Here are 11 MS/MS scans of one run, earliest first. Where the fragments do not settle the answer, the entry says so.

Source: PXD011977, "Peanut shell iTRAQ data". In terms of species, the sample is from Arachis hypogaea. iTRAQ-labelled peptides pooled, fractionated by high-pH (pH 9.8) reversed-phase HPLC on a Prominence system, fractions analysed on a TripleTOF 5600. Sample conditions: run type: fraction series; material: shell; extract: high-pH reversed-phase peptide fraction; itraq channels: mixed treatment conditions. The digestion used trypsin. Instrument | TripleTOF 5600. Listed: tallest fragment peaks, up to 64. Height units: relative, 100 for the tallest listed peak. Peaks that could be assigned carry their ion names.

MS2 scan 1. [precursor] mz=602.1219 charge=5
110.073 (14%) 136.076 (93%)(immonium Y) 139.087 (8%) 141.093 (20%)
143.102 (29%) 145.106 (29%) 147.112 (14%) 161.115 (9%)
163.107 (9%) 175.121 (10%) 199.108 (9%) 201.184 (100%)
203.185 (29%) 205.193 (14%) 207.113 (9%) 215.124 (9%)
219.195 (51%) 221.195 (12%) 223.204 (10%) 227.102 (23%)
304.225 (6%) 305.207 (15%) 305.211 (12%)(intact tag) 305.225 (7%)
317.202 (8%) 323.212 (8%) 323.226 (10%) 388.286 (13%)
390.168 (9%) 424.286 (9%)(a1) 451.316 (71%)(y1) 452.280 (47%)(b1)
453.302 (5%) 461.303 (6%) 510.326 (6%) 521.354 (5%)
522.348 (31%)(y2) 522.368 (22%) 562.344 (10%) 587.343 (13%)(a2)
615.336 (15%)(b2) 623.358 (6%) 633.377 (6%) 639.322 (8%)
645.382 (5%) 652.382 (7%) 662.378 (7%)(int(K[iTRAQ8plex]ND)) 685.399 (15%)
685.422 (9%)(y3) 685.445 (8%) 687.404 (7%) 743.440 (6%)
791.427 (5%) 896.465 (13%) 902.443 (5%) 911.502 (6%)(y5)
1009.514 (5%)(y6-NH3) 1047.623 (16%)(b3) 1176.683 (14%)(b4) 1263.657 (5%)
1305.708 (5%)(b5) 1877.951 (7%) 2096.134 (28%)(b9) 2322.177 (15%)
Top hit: [iTRAQ8plex]-FYK[iTRAQ8plex]EEEK[iTRAQ8plex]NDPEYAK[iTRAQ8plex] 0.99
Cleavages seen: 9 of 13
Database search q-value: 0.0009
Neutral mass: 3005.573 Da

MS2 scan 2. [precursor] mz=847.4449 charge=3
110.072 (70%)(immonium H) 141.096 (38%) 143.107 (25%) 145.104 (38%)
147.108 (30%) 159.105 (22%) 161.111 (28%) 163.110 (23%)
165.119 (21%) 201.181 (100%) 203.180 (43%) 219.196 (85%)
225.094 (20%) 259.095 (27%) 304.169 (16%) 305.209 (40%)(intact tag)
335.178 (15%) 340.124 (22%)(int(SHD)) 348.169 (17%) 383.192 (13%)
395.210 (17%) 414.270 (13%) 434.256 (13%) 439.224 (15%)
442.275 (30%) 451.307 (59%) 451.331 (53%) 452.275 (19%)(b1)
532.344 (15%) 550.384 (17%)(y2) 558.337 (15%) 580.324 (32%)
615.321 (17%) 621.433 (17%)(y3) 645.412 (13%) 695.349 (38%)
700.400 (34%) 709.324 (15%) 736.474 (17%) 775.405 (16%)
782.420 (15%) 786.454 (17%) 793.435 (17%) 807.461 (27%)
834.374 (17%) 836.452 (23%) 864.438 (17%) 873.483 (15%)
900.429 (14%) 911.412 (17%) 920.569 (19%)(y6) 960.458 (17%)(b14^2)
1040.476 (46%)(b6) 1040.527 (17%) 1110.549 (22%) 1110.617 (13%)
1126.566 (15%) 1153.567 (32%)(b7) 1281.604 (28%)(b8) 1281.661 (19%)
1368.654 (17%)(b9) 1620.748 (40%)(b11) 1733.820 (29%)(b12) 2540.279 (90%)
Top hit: [iTRAQ8plex]-FQDSEELQSHDLADAVK[iTRAQ8plex] 0.99
Cleavages seen: 9 of 16
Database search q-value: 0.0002
Neutral mass: 2539.313 Da

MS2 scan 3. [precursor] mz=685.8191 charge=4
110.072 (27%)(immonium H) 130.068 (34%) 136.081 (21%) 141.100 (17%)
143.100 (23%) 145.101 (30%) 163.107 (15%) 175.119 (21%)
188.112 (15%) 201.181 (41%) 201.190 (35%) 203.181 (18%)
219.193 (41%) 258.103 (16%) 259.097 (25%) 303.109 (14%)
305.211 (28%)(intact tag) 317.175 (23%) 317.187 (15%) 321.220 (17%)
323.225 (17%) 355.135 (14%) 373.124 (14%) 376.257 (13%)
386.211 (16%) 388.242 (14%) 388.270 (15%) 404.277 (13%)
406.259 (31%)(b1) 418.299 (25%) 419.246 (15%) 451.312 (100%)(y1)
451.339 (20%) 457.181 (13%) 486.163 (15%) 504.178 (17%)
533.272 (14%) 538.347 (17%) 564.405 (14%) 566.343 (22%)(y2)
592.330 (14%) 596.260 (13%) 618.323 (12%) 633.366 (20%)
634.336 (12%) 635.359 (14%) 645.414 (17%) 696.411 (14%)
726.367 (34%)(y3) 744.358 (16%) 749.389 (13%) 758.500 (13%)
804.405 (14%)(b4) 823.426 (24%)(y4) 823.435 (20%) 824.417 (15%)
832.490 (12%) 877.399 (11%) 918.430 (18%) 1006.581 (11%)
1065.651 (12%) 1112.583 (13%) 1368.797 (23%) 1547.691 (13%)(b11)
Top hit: [iTRAQ8plex]-TPDWNFAGHC[Carbamidomethyl]GPWSPC[Carbamidomethyl]DK[iTRAQ8plex] 0.90
Cleavages seen: 7 of 17
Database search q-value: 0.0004
Protein match: Acidic endochitinase (DS421_19g668200, A0A6B9VCC1)
Taxon: Arachis hypogaea
Neutral mass: 2739.247 Da

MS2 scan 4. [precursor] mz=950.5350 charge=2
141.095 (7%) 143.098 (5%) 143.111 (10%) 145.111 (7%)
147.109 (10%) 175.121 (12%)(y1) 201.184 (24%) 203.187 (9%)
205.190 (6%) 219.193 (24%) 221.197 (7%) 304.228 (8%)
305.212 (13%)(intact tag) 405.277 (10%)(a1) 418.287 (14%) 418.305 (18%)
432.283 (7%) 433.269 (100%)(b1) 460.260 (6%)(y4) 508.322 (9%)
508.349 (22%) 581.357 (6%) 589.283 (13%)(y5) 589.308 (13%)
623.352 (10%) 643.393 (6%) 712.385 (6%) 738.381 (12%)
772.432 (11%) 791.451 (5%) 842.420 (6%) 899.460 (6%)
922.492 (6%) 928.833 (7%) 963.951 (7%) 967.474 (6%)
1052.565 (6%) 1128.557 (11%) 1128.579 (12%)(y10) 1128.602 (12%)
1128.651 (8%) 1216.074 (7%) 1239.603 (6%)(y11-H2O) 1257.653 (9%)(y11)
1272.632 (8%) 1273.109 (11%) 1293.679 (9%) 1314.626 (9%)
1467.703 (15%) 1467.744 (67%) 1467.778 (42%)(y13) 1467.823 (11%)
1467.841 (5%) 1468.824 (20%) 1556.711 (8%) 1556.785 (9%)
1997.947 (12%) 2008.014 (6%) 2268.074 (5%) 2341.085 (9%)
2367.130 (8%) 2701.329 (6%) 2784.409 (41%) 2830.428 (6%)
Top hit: [iTRAQ8plex]-QPIEPLTLDEVADR 0.90
Cleavages seen: 6 of 13
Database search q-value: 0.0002
Protein match: Glucose-6-phosphate isomerase (Ahy_A08g038524, A0A445BTQ1)
Taxon: Arachis hypogaea
Neutral mass: 1899.055 Da

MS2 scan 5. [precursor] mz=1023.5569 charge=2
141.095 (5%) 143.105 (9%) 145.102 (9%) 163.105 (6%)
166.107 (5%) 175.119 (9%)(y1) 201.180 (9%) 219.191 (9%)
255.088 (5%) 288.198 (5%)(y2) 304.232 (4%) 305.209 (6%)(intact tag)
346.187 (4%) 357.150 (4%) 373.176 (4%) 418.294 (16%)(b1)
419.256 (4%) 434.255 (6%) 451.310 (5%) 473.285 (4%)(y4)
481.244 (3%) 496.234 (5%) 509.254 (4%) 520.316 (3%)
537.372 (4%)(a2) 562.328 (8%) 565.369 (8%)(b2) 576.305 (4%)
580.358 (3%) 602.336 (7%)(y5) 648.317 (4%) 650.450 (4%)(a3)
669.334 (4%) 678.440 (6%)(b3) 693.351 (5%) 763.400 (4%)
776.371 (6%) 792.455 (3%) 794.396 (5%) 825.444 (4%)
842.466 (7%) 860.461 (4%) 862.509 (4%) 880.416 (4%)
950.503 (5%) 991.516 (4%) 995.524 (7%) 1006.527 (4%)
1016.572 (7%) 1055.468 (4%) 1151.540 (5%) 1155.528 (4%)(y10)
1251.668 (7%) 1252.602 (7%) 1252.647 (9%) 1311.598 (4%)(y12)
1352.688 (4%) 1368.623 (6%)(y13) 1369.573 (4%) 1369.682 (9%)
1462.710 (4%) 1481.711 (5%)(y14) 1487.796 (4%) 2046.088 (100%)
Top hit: [iTRAQ8plex]-LFIGGVSYSTDEQGLR 0.99
Cleavages seen: 9 of 15
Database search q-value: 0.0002
Neutral mass: 2045.099 Da

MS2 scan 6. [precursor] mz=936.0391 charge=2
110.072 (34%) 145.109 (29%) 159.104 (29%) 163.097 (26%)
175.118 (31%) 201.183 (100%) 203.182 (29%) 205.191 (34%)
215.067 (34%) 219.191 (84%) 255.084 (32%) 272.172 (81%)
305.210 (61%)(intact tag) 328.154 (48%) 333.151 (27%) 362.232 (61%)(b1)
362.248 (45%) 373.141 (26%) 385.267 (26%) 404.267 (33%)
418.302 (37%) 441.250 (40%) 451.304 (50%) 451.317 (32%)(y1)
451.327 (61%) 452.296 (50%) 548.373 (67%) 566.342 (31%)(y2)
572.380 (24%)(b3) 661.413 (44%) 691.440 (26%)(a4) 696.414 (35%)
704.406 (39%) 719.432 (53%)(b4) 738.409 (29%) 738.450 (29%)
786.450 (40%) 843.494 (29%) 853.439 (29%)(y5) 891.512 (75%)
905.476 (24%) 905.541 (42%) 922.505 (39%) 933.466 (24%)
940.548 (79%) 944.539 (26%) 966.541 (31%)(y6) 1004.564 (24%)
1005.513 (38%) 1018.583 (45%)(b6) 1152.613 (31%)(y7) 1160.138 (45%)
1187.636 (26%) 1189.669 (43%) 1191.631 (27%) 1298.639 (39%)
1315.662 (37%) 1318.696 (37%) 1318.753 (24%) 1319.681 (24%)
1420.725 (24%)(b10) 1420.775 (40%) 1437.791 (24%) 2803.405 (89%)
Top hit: [iTRAQ8plex]-GPLFWIDTADK[iTRAQ8plex] 0.90
Cleavages seen: 7 of 10
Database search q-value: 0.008
Protein match: Acetylornithine deacetylase (Ahy_B05g079769, A0A444ZAW8)
Taxon: Arachis hypogaea
Neutral mass: 1870.064 Da

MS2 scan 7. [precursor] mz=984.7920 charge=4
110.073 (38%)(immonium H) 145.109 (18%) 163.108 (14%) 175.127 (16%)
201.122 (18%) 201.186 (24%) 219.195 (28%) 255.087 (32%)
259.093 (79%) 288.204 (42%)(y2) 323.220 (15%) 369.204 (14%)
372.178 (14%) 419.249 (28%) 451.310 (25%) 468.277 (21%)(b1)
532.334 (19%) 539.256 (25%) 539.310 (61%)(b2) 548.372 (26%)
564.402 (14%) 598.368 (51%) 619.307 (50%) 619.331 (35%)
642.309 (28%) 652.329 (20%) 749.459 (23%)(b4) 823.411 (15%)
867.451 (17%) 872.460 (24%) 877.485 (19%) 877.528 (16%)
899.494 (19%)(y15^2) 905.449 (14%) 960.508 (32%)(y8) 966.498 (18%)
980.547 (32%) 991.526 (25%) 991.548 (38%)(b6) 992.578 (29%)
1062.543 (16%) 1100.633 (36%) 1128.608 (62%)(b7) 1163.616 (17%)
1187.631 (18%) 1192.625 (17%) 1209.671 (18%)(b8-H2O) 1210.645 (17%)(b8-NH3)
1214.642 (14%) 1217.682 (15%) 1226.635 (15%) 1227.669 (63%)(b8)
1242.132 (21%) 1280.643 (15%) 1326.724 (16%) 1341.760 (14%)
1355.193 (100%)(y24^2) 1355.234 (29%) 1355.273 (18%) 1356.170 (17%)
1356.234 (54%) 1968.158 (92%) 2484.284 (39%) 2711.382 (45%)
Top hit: [iTRAQ8plex]-YAPLQNHVPEPVVSSTDRQPLLETPGEIFELR 0.90
Cleavages seen: 9 of 31
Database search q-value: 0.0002
Protein match: Cupin type-2 domain-containing protein (Ahy_B01g053506, A0A445ARW1)
Taxon: Arachis hypogaea
Neutral mass: 3935.139 Da

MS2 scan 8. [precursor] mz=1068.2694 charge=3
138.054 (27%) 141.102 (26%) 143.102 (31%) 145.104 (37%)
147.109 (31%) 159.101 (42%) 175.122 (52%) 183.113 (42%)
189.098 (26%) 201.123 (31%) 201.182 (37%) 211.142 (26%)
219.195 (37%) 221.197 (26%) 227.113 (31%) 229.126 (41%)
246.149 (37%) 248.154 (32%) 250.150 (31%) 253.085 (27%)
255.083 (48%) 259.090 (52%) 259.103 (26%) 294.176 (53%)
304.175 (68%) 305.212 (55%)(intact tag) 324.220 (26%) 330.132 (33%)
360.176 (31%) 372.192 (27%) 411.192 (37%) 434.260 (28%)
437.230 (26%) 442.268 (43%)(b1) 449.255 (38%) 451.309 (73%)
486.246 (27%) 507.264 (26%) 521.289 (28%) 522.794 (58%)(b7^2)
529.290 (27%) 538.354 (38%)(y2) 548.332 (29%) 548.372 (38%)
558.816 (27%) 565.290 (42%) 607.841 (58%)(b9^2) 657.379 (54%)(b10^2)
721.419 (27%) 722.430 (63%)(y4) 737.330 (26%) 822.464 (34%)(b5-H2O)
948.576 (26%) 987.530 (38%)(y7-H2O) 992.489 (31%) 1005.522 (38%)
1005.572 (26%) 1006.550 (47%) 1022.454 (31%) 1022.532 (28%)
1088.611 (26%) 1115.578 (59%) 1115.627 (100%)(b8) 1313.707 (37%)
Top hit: [iTRAQ8plex]-HSPTLFGAVVMIDDPLTVGPEPSSK[iTRAQ8plex] 0.90
Cleavages seen: 7 of 24
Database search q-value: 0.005
Protein match: Dirigent protein (Ahy_A06g026596, A0A445CL08)
Taxon: Arachis hypogaea
Neutral mass: 3201.786 Da

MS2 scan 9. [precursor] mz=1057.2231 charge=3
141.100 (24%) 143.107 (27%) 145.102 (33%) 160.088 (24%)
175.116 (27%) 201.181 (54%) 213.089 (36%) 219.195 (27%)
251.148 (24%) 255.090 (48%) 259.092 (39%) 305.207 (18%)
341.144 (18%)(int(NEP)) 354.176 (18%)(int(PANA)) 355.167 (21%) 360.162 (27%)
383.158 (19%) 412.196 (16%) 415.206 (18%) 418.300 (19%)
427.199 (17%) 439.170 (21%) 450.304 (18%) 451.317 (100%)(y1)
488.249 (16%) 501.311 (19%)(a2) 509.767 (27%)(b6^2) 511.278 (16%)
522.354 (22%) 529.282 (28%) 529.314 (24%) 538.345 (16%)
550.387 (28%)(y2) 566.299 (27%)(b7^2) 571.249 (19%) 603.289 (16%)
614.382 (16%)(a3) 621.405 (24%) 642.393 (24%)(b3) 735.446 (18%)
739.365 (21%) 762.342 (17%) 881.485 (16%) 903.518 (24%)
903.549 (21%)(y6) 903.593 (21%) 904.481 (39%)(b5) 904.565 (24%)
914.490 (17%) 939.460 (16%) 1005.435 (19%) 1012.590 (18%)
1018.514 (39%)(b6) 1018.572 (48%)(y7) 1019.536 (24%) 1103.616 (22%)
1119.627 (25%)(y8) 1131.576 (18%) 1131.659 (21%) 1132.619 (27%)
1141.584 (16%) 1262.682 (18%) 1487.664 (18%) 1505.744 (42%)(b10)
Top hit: [iTRAQ8plex]-SHLFDNIMNEPDFWTDPANAVK[iTRAQ8plex] 0.90
Cleavages seen: 10 of 21
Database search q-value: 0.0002
Protein match: protein-serine/threonine phosphatase (Ahy_A03g014612, A0A445DY89)
Taxon: Arachis hypogaea
Neutral mass: 3168.647 Da

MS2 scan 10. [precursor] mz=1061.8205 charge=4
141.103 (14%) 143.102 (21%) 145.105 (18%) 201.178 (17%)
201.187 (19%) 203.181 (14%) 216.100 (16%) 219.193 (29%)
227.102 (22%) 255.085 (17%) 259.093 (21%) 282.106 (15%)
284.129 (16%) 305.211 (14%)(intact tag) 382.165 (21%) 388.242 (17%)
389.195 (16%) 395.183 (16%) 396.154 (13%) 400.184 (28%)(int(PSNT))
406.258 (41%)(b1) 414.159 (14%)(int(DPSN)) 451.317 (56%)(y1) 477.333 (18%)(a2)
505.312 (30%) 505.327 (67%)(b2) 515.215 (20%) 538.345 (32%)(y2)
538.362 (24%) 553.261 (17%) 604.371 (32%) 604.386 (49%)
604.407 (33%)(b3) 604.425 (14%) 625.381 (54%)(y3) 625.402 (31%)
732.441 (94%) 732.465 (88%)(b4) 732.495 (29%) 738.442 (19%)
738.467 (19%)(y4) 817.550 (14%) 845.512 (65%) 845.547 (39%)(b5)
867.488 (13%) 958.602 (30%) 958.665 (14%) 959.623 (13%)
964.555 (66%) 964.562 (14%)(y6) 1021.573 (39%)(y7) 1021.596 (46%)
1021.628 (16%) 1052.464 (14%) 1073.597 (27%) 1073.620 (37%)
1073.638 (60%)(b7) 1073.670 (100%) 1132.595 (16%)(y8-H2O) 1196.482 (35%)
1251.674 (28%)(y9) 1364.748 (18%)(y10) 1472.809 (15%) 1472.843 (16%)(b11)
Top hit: [iTRAQ8plex]-TVVQIIDPSNTPNSLGTTFMMDNVLTEGPELSSK[iTRAQ8plex] 0.90
Cleavages seen: 15 of 33
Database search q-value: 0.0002
Protein match: Dirigent protein (Ahy_B03g067530, A0A445A752)
Taxon: Arachis hypogaea
Neutral mass: 4243.253 Da

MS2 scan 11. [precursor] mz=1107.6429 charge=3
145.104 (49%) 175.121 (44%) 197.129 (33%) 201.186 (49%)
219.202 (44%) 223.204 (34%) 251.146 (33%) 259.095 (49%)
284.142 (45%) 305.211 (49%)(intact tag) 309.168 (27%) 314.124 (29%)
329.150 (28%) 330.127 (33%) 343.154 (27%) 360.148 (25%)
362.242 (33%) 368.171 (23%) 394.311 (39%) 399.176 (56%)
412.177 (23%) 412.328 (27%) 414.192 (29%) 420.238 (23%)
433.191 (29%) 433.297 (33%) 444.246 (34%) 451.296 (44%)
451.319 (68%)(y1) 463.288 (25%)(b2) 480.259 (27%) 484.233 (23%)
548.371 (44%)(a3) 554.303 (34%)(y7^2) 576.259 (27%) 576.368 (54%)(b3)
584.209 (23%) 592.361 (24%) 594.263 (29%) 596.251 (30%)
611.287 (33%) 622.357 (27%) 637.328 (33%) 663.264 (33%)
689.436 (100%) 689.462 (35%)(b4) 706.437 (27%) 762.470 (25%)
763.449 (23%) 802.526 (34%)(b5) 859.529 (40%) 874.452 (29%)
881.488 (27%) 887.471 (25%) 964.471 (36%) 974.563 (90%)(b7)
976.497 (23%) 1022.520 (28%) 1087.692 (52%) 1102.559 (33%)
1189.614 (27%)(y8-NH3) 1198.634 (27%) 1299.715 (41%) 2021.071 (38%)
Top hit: [iTRAQ8plex]-TGLIIGDLSSGAESIPVSLVNDVDNVK[iTRAQ8plex] 0.65; or [iTRAQ8plex]-MVPTSK[iTRAQ8plex]SAIDSLEEVK[iTRAQ8plex]LEK[iTRAQ8plex] 0.05
Another sequence also explains some of the peaks.
Neutral mass: 3319.907 Da